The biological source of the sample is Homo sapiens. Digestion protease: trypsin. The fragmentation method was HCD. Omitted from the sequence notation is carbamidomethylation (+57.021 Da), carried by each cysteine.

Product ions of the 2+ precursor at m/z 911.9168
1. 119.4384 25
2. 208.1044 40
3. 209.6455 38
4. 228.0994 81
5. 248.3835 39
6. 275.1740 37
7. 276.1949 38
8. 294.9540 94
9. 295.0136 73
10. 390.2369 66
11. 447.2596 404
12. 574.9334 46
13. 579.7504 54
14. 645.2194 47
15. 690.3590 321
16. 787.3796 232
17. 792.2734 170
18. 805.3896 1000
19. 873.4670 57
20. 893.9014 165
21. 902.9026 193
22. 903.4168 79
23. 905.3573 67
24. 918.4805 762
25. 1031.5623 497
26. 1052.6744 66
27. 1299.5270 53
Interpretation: [Carbamyl]-EFLTEEEPDDKGDKK
Probability correct: 60%
Also possible: none found
Precursor neutral mass: 1821.819 Da
Ions assigned:
  390.2369 y3+
  447.2596 y4+
  805.3896 y7+
  787.3796 y7-H2O+
  902.9026 parent-H2O++
  903.4168 parent-NH3++